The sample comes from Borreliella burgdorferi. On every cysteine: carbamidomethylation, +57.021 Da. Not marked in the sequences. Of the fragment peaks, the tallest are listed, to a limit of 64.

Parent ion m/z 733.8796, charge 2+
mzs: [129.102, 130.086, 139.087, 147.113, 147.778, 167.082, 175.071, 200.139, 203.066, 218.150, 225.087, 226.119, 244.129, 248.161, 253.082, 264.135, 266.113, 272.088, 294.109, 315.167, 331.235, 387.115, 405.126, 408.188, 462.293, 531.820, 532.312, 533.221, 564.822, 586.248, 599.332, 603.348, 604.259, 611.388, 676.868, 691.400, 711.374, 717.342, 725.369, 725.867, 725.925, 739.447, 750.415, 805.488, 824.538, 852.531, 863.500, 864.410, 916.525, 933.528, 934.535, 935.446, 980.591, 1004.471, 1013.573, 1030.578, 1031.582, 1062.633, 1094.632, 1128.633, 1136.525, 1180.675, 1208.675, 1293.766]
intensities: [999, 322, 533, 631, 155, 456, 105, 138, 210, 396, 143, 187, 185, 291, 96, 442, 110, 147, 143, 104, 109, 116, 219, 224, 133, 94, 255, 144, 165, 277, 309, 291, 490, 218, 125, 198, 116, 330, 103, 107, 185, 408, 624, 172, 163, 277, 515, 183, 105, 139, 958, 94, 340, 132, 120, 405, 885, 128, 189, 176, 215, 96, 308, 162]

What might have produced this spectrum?
N[+0.9840]SSDKAIFASNLAK (0.99)

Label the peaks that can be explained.
y1-H2O (129.102), y1-NH3 (130.086), y1 (147.113), a2 (175.071), y2-H2O (200.139), b2 (203.066), y2 (218.150), internal-DK (244.129), b3-H2O (272.088), internal-DKA (315.167), y3 (331.235), b4-H2O (387.115), b4 (405.126), y10++ (531.820), y5 (532.312), b5 (533.221), b6-H2O (586.248), y6 (603.348), b6 (604.259), b7 (717.342), prec-NH3++ (725.369), prec-NH3++ 13C (725.867), y7 (750.415), y8 (863.500), b8 (864.410), y9-H2O (916.525), y9 (934.535), b9 (935.446), b10-H2O (1004.471), y10 (1062.633), b11 (1136.525)

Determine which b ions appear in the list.
b2, b4, b5, b6, b7, b8, b9 and b11.

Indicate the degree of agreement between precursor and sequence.
Theoretical m/z 733.8779; mass error +2.3 ppm.